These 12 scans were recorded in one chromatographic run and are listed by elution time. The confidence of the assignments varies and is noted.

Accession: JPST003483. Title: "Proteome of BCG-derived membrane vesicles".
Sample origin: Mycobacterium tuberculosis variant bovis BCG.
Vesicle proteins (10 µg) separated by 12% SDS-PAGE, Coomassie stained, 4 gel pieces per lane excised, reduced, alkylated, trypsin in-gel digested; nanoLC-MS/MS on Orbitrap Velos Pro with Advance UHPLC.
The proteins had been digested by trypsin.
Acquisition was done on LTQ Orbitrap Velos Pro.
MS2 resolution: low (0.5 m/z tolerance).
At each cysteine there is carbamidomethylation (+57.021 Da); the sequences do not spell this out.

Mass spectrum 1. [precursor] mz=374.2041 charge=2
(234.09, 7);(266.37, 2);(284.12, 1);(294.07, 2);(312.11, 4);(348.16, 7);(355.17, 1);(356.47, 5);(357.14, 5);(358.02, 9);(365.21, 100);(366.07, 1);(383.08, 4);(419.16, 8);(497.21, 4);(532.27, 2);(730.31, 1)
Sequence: QSIANSK
Probability correct: 99%
Intensity explained: 82% | Bond coverage: 4 of 6 | Source protein: Putative lipoprotein LprB (lprB, P9WK53) | Species: Mycobacterium tuberculosis | Order not fixed by the main ion series: Q1-S2, S6-K7
Fragment annotation:
m/z 234.09: y2
m/z 348.16: y3
m/z 419.16: y4
m/z 532.27: y5
m/z 312.11: b3-NH3
m/z 383.08: b4-NH3
m/z 497.21: b5-NH3
m/z 365.21: precursor-H2O++

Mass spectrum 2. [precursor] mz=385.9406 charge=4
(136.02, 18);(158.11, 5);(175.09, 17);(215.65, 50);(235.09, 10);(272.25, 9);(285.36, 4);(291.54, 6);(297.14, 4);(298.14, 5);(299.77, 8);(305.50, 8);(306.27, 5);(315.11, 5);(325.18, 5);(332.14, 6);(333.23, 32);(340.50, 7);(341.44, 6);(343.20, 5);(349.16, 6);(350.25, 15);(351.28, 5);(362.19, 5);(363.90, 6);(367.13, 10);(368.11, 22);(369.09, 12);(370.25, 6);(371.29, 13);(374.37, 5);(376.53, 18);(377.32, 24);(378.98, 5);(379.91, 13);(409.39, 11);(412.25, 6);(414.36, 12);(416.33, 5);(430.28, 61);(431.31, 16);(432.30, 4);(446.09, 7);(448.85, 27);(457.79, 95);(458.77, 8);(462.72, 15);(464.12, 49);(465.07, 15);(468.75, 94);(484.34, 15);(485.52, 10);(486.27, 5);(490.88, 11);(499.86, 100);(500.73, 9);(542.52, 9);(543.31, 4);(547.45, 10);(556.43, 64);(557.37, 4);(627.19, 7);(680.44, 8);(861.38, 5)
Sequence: HPDNYPHHLPSAR
Probability correct: 99%
Intensity explained: 67% | Bond coverage: 11 of 12 | Order not fixed by the main ion series: S11-A12
Fragment annotation:
m/z 175.09: y1
m/z 333.23: y3
m/z 430.28: y4
m/z 215.65: y4++
m/z 272.25: y5++
m/z 680.44: y6
m/z 409.39: y7++
m/z 457.79: y8++
m/z 468.75: y12+++
m/z 235.09: b2
m/z 350.25: b3
m/z 464.12: b4
m/z 627.19: b5
m/z 861.38: b7
m/z 499.86: b8++
m/z 556.43: b9++
m/z 412.25: y4-H2O
m/z 448.85: y8-H2O++
m/z 490.88: b8-H2O++
m/z 547.45: b9-H2O++
m/z 136.02: immonium Y
m/z 351.28: b3 M+1
m/z 465.07: b4 M+1

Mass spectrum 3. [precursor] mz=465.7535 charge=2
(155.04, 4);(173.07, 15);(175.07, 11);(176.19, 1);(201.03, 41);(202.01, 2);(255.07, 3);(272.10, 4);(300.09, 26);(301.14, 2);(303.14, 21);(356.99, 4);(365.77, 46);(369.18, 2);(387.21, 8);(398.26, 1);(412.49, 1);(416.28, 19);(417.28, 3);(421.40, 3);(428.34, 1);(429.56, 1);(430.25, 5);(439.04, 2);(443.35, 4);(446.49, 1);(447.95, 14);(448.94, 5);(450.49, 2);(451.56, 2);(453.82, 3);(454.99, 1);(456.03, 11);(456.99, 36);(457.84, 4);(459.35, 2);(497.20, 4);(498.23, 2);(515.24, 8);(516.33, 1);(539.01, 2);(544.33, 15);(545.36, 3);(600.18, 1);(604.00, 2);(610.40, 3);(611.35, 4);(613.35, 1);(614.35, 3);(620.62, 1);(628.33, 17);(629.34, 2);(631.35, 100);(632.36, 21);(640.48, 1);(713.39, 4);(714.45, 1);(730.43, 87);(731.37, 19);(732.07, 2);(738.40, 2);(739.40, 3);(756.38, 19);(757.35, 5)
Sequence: AEVSQLQR
Probability correct: 99%
Intensity explained: 87% | Bond coverage: 7 of 7 | Order not fixed by the main ion series: none
Fragment annotation:
m/z 175.07: y1
m/z 303.14: y2
m/z 416.28: y3
m/z 544.33: y4
m/z 631.35: y5
m/z 730.43: y6
m/z 365.77: y6++
m/z 430.25: y7++
m/z 201.03: b2
m/z 300.09: b3
m/z 387.21: b4
m/z 515.24: b5
m/z 628.33: b6
m/z 756.38: b7
m/z 614.35: y5-NH3
m/z 713.39: y6-NH3
m/z 369.18: b4-H2O
m/z 497.20: b5-H2O
m/z 610.40: b6-H2O
m/z 611.35: b6-NH3
m/z 738.40: b7-H2O
m/z 739.40: b7-NH3
m/z 173.07: a2
m/z 272.10: a3
m/z 456.99: precursor-H2O++
m/z 417.28: y3 M+1
m/z 516.33: b5 M+1
m/z 545.36: y4 M+1
m/z 629.34: b6 M+1
m/z 632.36: y5 M+1
m/z 714.45: y6-NH3 M+1
m/z 731.37: y6 M+1
m/z 757.35: b7 M+1

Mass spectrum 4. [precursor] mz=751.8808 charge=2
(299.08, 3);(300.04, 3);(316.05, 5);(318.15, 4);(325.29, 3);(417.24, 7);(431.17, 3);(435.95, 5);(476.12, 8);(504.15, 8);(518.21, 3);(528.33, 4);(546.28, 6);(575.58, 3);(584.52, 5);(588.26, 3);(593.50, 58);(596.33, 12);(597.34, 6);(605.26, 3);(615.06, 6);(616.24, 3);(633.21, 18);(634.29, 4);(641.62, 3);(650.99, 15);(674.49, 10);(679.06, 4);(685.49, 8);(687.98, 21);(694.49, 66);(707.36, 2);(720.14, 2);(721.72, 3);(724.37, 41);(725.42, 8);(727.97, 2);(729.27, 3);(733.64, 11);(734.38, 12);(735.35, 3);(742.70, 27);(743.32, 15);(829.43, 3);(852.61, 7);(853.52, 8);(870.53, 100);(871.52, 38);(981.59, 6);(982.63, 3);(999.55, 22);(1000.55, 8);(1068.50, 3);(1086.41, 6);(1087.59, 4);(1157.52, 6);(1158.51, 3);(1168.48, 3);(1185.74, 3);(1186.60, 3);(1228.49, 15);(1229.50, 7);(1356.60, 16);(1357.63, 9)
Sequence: DSDWEPVKEAAKK
Probability correct: 99%
Intensity explained: 70% | Bond coverage: 11 of 12 | Source protein: Type 1 encapsulin shell protein (enc, I6WZG6) | Species: Mycobacterium tuberculosis | Order not fixed by the main ion series: P6-V7
Fragment annotation:
m/z 417.24: y4
m/z 546.28: y5
m/z 674.49: y6
m/z 870.53: y8
m/z 999.55: y9
m/z 1185.74: y10
m/z 593.50: y10++
m/z 650.99: y11++
m/z 694.49: y12++
m/z 318.15: b3
m/z 504.15: b4
m/z 633.21: b5
m/z 829.43: b7
m/z 1086.41: b9
m/z 1157.52: b10
m/z 1228.49: b11
m/z 1356.60: b12
m/z 528.33: y5-H2O
m/z 853.52: y8-NH3
m/z 981.59: y9-H2O
m/z 300.04: b3-H2O
m/z 1068.50: b9-H2O
m/z 476.12: a4
m/z 605.26: a5
m/z 742.70: precursor-H2O++
m/z 634.29: b5 M+1
m/z 871.52: y8 M+1
m/z 1000.55: y9 M+1
m/z 1087.59: b9 M+1
m/z 1158.51: b10 M+1
m/z 1229.50: b11 M+1
m/z 1357.63: b12 M+1

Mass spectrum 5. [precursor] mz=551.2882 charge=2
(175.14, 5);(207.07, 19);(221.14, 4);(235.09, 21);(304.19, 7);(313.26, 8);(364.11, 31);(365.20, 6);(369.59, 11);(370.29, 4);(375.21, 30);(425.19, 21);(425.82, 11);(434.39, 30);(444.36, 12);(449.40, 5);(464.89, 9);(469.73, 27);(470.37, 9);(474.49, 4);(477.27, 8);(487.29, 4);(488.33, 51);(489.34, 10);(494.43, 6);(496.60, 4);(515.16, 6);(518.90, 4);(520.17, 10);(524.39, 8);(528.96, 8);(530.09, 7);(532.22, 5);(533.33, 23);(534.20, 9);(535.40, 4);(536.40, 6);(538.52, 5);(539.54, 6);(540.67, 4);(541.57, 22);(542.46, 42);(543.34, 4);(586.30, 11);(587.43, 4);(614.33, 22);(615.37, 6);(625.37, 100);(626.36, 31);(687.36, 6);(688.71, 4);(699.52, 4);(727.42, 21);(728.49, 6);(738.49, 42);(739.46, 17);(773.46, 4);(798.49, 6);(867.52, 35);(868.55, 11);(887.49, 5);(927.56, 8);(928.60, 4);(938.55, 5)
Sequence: YAELHLAER
Probability correct: 99%
Intensity explained: 70% | Bond coverage: 8 of 8 | Source protein: Decaprenyl-phosphate phosphoribosyltransferase (Rv3806c, P9WFR5) | Species: Mycobacterium tuberculosis | Order not fixed by the main ion series: none
Fragment annotation:
m/z 175.14: y1
m/z 304.19: y2
m/z 375.21: y3
m/z 488.33: y4
m/z 625.37: y5
m/z 313.26: y5++
m/z 738.49: y6
m/z 867.52: y7
m/z 434.39: y7++
m/z 938.55: y8
m/z 469.73: y8++
m/z 235.09: b2
m/z 364.11: b3
m/z 477.27: b4
m/z 614.33: b5
m/z 727.42: b6
m/z 798.49: b7
m/z 927.56: b8
m/z 207.07: a2
m/z 586.30: a5
m/z 542.46: precursor-H2O++
m/z 365.20: b3 M+1
m/z 489.34: y4 M+1
m/z 615.37: b5 M+1
m/z 626.36: y5 M+1
m/z 728.49: b6 M+1
m/z 739.46: y6 M+1
m/z 868.55: y7 M+1
m/z 928.60: b8 M+1

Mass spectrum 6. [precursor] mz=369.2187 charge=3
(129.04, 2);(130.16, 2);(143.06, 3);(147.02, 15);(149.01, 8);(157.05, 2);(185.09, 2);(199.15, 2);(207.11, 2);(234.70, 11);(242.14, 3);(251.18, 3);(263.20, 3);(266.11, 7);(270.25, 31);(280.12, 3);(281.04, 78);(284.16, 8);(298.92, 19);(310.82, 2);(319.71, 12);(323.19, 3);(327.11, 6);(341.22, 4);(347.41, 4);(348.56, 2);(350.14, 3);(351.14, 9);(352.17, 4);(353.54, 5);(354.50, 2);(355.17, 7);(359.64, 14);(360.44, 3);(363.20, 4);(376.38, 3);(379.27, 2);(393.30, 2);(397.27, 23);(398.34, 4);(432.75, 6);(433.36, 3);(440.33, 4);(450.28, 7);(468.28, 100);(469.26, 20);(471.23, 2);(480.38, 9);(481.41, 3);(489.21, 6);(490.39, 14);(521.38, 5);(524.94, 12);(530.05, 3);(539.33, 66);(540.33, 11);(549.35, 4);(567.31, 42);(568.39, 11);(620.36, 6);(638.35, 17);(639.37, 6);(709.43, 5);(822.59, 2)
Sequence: RVDPAVHRR
Probability correct: 50%
Could also be: other (50%)
Fragment annotation:
m/z 567.31: y4
m/z 539.33: b5
m/z 270.25: b5++
m/z 234.70: b4++ or y3++
m/z 319.71: y5++ or b6++
m/z 468.28: y3 or b4
m/z 638.35: y5 or b6
m/z 540.33: b5 M+1
m/z 568.39: y4 M+1

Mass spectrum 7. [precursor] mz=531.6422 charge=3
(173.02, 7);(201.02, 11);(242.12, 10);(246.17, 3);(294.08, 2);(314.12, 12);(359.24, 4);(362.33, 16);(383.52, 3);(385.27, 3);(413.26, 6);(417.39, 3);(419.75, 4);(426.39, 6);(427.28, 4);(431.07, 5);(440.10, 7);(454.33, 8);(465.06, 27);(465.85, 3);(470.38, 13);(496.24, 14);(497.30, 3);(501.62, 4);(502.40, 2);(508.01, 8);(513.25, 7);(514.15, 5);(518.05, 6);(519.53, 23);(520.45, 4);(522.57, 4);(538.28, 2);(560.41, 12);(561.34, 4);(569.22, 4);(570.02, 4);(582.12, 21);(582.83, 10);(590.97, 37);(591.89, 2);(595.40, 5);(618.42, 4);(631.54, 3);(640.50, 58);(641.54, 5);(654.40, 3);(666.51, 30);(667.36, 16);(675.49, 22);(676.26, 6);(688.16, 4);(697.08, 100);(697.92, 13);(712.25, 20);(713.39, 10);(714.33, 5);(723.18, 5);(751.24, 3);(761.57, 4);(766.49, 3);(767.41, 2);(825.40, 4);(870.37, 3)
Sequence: AELVQITDKVHLAR
Probability correct: 99%
Intensity explained: 51% | Bond coverage: 11 of 13 | Order not fixed by the main ion series: Q5-I6, A13-R14
Fragment annotation:
m/z 246.17: y2
m/z 359.24: y3
m/z 496.24: y4
m/z 595.40: y5
m/z 362.33: y6++
m/z 419.75: y7++
m/z 470.38: y8++
m/z 590.97: y10++
m/z 640.50: y11++
m/z 697.08: y12++
m/z 465.06: y12+++
m/z 761.57: y13++
m/z 508.01: y13+++
m/z 201.02: b2
m/z 314.12: b3
m/z 413.26: b4
m/z 654.40: b6
m/z 870.37: b8
m/z 173.02: a2
m/z 497.30: y4 M+1

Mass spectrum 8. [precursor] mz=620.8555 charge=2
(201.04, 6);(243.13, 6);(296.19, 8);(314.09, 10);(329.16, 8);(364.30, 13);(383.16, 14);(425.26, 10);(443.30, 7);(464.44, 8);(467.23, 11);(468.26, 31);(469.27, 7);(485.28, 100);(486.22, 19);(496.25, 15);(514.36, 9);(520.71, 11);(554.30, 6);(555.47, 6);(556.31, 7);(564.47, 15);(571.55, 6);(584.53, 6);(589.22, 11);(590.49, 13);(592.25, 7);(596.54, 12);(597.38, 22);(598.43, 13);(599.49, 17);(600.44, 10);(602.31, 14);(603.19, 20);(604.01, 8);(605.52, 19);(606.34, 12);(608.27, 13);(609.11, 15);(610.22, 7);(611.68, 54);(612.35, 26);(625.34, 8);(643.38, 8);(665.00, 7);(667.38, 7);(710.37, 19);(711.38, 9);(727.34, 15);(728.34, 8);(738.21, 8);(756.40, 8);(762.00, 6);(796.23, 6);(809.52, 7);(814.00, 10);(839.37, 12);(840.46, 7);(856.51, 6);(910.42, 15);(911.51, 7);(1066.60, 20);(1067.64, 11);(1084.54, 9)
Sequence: LSIAELEPGRR
Probability correct: 99%
Intensity explained: 54% | Bond coverage: 8 of 10 | Order not fixed by the main ion series: L6-E7, P8-G9
Fragment annotation:
m/z 485.28: y4
m/z 727.34: y6
m/z 364.30: y6++
m/z 856.51: y7
m/z 464.44: y8++
m/z 520.71: y9++
m/z 564.47: y10++
m/z 201.04: b2
m/z 314.09: b3
m/z 514.36: b5
m/z 756.40: b7
m/z 910.42: b9
m/z 1066.60: b10
m/z 467.23: y4-H2O
m/z 468.26: y4-NH3
m/z 710.37: y6-NH3
m/z 839.37: y7-NH3
m/z 296.19: b3-H2O
m/z 496.25: b5-H2O
m/z 611.68: precursor-H2O++
m/z 469.27: y4-NH3 M+1
m/z 486.22: y4 M+1
m/z 711.38: y6-NH3 M+1
m/z 728.34: y6 M+1
m/z 840.46: y7-NH3 M+1
m/z 911.51: b9 M+1
m/z 1067.64: b10 M+1

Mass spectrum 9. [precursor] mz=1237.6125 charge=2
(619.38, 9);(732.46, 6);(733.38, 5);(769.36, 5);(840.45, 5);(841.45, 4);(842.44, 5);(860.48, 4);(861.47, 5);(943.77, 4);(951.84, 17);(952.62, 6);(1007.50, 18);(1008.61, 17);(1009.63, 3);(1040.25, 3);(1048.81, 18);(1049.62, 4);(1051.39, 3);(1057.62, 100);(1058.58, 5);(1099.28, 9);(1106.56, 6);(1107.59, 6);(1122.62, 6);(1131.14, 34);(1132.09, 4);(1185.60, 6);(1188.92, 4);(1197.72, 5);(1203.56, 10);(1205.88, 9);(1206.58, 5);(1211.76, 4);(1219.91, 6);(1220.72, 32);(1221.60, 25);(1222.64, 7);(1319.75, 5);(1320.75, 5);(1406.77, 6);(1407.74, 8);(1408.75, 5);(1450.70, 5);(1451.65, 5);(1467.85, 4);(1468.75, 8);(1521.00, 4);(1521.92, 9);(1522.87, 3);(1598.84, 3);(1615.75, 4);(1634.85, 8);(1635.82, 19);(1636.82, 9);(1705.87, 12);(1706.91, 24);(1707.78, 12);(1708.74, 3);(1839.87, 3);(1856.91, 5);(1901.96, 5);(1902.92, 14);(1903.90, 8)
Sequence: DVM(ox)PNPVANNSVNVFQIEEITK
Probability correct: 99%
Intensity explained: 32% | Bond coverage: 11 of 21 | Source protein: Cytochrome c oxidase subunit 2 (ctaC, P9WP69) | Species: Mycobacterium tuberculosis | Order not fixed by the main ion series: D1-N5, P6-V7, E18-K22
Fragment annotation:
m/z 619.38: y5
m/z 732.46: y6
m/z 860.48: y7
m/z 1007.50: y8
m/z 1106.56: y9
m/z 1220.72: y10
m/z 1319.75: y11
m/z 1406.77: y12
m/z 1634.85: y14
m/z 1705.87: y15
m/z 1901.96: y17
m/z 951.84: y17++
m/z 769.36: b7
m/z 840.45: b8
m/z 842.44: y7-H2O
m/z 1203.56: y10-NH3
m/z 1051.39: b10-NH3
m/z 1450.70: b14-NH3
m/z 841.45: b8 M+1
m/z 1221.60: y10 M+1
m/z 1320.75: y11 M+1
m/z 1451.65: b14-NH3 M+1

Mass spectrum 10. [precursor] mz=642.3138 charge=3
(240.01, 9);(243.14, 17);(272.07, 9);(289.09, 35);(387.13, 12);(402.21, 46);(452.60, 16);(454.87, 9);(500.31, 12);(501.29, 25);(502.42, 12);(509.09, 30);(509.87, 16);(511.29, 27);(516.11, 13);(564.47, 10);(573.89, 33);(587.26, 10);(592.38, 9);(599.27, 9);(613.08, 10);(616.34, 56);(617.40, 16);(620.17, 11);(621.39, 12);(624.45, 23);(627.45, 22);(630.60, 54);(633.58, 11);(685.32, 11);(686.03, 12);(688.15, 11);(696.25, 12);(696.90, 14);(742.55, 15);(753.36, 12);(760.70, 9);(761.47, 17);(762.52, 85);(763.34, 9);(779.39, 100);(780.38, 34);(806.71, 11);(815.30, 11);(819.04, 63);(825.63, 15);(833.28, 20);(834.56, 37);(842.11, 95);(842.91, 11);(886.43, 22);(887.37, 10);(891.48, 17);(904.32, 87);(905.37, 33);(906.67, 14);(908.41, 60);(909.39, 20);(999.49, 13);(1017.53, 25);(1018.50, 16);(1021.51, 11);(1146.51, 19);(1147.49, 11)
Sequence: EQFEADLAIEYDVLNR
Probability correct: 99%
Intensity explained: 66% | Bond coverage: 10 of 15 | Source protein: Bacterioferritin BfrA (bfr, P9WPQ9) | Species: Mycobacterium tuberculosis | Order not fixed by the main ion series: E1-Q2, F3-E4, A5-L7, N15-R16
Fragment annotation:
m/z 289.09: y2
m/z 402.21: y3
m/z 501.29: y4
m/z 616.34: y5
m/z 779.39: y6
m/z 908.41: y7
m/z 454.87: y7++
m/z 1021.51: y8
m/z 511.29: y8++
m/z 696.25: y12++
m/z 834.56: y14++
m/z 833.28: b7
m/z 904.32: b8
m/z 452.60: b8++
m/z 1017.53: b9
m/z 509.09: b9++
m/z 1146.51: b10
m/z 573.89: b10++
m/z 762.52: b13++
m/z 819.04: b14++
m/z 272.07: y2-NH3
m/z 599.27: y5-NH3
m/z 387.13: b3-H2O
m/z 587.26: b5-H2O
m/z 815.30: b7-H2O
m/z 999.49: b9-H2O
m/z 500.31: b9-H2O++
m/z 753.36: b13-H2O++
m/z 617.40: y5 M+1
m/z 780.38: y6 M+1
m/z 905.37: b8 M+1
m/z 909.39: y7 M+1
m/z 1018.50: b9 M+1
m/z 1147.49: b10 M+1

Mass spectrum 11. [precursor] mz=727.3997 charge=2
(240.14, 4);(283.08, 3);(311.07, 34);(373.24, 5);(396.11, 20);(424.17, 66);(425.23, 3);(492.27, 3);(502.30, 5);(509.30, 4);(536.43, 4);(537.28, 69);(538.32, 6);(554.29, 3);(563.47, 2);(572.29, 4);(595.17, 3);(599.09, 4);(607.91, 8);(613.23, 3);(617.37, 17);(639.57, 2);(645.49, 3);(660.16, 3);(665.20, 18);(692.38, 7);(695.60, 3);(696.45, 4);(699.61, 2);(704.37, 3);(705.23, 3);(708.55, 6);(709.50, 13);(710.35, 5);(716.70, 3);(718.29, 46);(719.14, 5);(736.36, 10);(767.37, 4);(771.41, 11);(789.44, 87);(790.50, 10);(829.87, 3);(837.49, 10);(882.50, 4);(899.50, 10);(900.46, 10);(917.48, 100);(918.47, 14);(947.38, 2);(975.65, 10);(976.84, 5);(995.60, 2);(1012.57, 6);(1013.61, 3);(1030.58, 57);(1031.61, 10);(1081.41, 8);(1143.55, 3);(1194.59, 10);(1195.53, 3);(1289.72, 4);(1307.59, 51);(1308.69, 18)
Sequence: (pyro)-QQALLQATDELIK
Probability correct: 99%
Intensity explained: 80% | Bond coverage: 11 of 12 | Order not fixed by the main ion series: Q1-Q2
Fragment annotation:
m/z 373.24: y3
m/z 502.30: y4
m/z 617.37: y5
m/z 789.44: y7
m/z 917.48: y8
m/z 1030.58: y9
m/z 1143.55: y10
m/z 572.29: y10++
m/z 607.91: y11++
m/z 240.14: b2
m/z 311.07: b3
m/z 424.17: b4
m/z 537.28: b5
m/z 665.20: b6
m/z 736.36: b7
m/z 837.49: b8
m/z 1081.41: b10
m/z 1194.59: b11
m/z 1307.59: b12
m/z 771.41: y7-H2O
m/z 899.50: y8-H2O
m/z 1012.57: y9-H2O
m/z 1289.72: b12-H2O
m/z 283.08: a3
m/z 396.11: a4
m/z 509.30: a5
m/z 425.23: b4 M+1
m/z 538.32: b5 M+1
m/z 790.50: y7 M+1
m/z 918.47: y8 M+1
m/z 1031.61: y9 M+1
m/z 1195.53: b11 M+1
m/z 1308.69: b12 M+1

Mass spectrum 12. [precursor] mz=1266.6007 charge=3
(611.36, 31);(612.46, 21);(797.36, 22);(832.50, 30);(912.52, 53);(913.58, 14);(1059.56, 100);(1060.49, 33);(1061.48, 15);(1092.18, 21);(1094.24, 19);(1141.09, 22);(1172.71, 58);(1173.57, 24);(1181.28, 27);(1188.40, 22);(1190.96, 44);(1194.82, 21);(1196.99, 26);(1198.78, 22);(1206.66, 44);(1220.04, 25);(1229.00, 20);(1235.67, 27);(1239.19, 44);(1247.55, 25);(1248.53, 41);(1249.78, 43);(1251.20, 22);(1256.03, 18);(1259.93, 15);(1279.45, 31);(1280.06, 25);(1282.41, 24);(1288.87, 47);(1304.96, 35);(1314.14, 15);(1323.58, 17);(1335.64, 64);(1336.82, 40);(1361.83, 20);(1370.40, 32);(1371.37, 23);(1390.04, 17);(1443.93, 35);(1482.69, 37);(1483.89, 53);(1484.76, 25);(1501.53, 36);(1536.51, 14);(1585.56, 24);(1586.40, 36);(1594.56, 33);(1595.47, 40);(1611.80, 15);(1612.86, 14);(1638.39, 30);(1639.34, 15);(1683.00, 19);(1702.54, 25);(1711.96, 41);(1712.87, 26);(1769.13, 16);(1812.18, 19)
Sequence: KAENYLISTGIADTAYFGAEAEFYIFDSVSFDSR
Probability correct: 90%
Intensity explained: 49% | Bond coverage: 12 of 33 | Source protein: Glutamine synthetase (glnA1, P9WN39) | Species: Mycobacterium tuberculosis | Order not fixed by the main ion series: K1-I7, S8-T9, G10-Y16, F17-A21, S28-V29, S30-D32, S33-R34
Fragment annotation:
m/z 611.36: y5
m/z 797.36: y7
m/z 912.52: y8
m/z 1059.56: y9
m/z 1172.71: y10
m/z 1335.64: y11
m/z 1482.69: y12
m/z 1611.80: y13
m/z 1390.04: y25++
m/z 1483.89: y27++
m/z 832.50: b7
m/z 1711.96: b16
m/z 1094.24: b21++
m/z 1370.40: b25++
m/z 1443.93: b26++
m/z 1501.53: b27++
m/z 1594.56: b29++
m/z 1769.13: b32++
m/z 1585.56: b29-H2O++
m/z 1702.54: b31-H2O++
m/z 1304.96: y23++ or b24-H2O++
m/z 913.58: y8 M+1
m/z 1060.49: y9 M+1
m/z 1173.57: y10 M+1
m/z 1336.82: y11 M+1
m/z 1612.86: y13 M+1
m/z 1712.87: b16 M+1